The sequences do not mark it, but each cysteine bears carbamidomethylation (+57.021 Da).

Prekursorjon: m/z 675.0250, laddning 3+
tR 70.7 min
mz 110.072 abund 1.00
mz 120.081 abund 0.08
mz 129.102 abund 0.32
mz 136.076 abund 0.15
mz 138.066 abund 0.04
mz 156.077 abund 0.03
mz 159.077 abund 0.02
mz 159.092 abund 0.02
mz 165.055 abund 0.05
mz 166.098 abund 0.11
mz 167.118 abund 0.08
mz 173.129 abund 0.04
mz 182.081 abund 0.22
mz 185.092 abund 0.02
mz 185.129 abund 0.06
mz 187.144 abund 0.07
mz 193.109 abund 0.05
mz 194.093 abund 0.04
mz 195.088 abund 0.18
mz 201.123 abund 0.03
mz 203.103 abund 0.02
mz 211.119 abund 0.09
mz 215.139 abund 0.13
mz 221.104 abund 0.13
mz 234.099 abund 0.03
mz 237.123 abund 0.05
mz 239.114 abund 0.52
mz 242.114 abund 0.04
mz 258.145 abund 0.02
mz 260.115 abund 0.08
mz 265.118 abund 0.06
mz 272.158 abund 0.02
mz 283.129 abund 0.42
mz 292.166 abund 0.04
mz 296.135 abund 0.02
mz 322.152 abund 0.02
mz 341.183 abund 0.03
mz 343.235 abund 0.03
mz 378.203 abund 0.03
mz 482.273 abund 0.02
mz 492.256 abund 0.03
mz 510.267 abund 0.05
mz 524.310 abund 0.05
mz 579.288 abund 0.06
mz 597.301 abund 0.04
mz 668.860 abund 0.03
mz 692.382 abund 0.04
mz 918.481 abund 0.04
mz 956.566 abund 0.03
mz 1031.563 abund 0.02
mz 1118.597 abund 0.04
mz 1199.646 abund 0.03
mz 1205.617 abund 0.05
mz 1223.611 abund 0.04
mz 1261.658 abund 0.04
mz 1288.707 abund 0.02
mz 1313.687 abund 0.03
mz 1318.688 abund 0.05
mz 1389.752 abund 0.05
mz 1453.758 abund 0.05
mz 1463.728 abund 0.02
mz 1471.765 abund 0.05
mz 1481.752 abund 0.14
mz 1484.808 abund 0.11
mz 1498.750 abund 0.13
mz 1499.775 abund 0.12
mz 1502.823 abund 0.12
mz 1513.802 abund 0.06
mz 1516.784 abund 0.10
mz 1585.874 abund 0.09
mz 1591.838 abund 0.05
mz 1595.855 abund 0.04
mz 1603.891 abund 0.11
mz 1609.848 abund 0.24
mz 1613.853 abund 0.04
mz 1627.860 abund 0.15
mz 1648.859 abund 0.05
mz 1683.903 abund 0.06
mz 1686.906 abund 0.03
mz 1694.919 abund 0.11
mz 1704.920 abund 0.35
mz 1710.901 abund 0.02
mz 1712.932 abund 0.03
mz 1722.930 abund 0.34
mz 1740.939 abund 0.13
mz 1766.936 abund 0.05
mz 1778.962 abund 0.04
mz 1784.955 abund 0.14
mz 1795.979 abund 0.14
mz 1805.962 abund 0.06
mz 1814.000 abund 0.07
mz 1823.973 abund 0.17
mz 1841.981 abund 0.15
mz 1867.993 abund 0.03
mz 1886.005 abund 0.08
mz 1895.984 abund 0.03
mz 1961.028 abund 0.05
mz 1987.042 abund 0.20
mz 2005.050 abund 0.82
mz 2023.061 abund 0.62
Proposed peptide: HTTGLSLNNERLYKLTY
Chance of being right: 99%
Modified residues: none
Formula: C90H143N25O28
Protein match: Microsomal triglyceride transfer protein large subunit (Mttp, O08601)
Taxon: Mus musculus
Matched peaks: 110.072 H immonium; 2023.061 precursor; 239.114 b(2); 283.129 y(2); 1722.930 b(15)-H2O; 1609.848 b(14)-H2O; 182.081 y(1); 1823.973 b(16)-H2O; 136.076 Y immonium; 1841.981 b(16); 1627.860 b(14); 1481.752 b(13)-H2O; 1784.955 y(15); 215.139 LT internal; 221.104 b(2)-H2O; 1740.939 b(15); 1499.775 b(13); 211.119 a(2); 1886.005 y(16); 187.144 LT-CO internal; 1814.000 a(16); 1513.802 y(12); 265.118 y(2)-H2O; 579.288 b(6)-H2O; 1683.903 y(14); 1471.765 a(13); 510.267 b(5); 1766.936 y(15)-H2O; 1318.688 b(12)-H2O; 524.310 y(4); 292.166 YK internal; 1223.611 b(11); 597.301 b(6); 173.129 LS-CO internal; 201.123 LS internal; 1867.993 y(16)-H2O; 492.256 b(5)-H2O; 1313.687 y(10); 378.203 y(3)-H2O; 343.235 KLT internal; 1199.646 y(9); 956.566 y(7); 668.860 b(12)^2; 482.273 a(5); 322.152 b(3)-H2O; 159.077 TG internal; 203.103 TT internal; 185.092 TT-H2O internal; 258.145 GLS internal; 272.158 TGL internal

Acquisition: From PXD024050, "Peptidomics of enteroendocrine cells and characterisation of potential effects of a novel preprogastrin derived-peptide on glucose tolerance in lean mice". Organism of origin: Mus musculus. The peptides were measured without protease digestion. Analysis was carried out on Q Exactive.